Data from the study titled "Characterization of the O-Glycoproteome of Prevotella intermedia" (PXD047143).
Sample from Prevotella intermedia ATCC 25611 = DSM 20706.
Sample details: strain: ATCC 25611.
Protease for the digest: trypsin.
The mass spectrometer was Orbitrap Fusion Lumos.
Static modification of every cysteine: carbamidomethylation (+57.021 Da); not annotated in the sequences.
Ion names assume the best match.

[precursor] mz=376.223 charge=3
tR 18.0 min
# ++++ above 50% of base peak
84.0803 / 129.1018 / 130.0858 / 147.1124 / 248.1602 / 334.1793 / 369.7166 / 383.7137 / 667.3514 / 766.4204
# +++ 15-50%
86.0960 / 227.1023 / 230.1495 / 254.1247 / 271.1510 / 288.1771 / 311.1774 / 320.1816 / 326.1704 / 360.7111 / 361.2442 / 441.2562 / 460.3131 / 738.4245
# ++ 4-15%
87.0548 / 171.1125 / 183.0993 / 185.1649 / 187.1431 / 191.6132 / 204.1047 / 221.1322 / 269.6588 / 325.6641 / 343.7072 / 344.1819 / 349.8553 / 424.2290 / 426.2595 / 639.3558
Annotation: 334.1793 b5^2 | 129.1018 y1-H2O | 667.3514 b5 | 248.1602 y2 | 147.1124 y1 | 130.0858 y1-NH3 | 766.4204 b6 | 383.7137 b6^2 | 84.0803 imm(K-NH3) | 86.0960 imm(L/I) | 441.2562 b3 | 361.2442 y3 | 230.1495 y2-H2O | 227.1023 int. PE | 738.4245 a6 | 460.3131 y4 | 326.1704 int. PEV | 269.6588 b4^2 | 639.3558 a5 | 424.2290 b3-NH3 | 221.1322 b3^2 | 343.7072 y6^2 | 325.6641 b5-NH3^2 | 87.0548 imm(N)
Best candidate: [+42.0106]-NRKPEVITK, probability 60%; alternatively NRK[+42.0106]PEVITK, probability 30%
Measured neutral mass: 1125.647 Da